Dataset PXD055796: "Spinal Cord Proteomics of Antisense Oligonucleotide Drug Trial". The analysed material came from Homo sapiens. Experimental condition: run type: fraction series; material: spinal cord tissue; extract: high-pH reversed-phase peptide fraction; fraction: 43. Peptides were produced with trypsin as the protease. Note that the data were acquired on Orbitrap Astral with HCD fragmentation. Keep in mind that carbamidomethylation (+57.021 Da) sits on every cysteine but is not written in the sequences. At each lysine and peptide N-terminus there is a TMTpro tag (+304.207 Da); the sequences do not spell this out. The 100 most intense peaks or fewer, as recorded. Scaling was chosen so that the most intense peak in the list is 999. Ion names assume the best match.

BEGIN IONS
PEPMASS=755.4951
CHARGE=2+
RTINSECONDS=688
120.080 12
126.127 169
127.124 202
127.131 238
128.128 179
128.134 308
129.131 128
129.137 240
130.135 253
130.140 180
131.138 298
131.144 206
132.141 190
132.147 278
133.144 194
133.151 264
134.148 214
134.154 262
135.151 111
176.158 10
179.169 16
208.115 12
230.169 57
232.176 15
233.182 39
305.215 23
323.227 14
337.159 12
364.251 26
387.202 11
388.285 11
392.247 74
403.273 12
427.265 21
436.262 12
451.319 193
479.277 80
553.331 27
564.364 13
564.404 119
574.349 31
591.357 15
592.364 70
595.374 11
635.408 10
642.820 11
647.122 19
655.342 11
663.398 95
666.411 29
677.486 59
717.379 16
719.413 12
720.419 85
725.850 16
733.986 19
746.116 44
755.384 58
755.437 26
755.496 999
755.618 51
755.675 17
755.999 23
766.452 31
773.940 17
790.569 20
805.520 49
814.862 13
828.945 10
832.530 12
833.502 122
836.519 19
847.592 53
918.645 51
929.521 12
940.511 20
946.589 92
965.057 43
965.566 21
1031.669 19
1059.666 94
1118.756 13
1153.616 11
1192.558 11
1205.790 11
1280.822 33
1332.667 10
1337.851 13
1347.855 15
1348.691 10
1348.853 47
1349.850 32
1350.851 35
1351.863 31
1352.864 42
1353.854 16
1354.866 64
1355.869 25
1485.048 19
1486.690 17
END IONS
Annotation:
126.127,reporter ion
127.124,reporter ion
127.131,reporter ion
128.128,reporter ion
128.134,reporter ion
129.131,reporter ion
129.137,reporter ion
130.135,reporter ion
130.140,reporter ion
131.138,reporter ion
131.144,reporter ion
132.141,reporter ion
132.147,reporter ion
133.144,reporter ion
133.151,reporter ion
134.148,reporter ion
134.154,reporter ion
135.151,reporter ion
305.215,cleaved tag
364.251,a1
392.247,b1
451.319,y1
479.277,b2
564.364,a3
564.404,y2
574.349,b3-H2O
592.364,b3
635.408,a4
663.398,b4
677.486,y3
720.419,b5
755.496,prec^2+
755.999,prec^2+ iso1
790.569,y4
833.502,b6
847.592,y5
946.589,b7
1031.669,a8
1059.666,b8
1118.756,y8
Match: SSIAGLLLK [99%]
Explained intensity: 82%
Backbone bonds with an ion: 8 of 8
Source protein: Plectin (PLEC, Q15149)
Location: 2833-2841
Species: Homo sapiens
Residues whose order the peaks leave open: none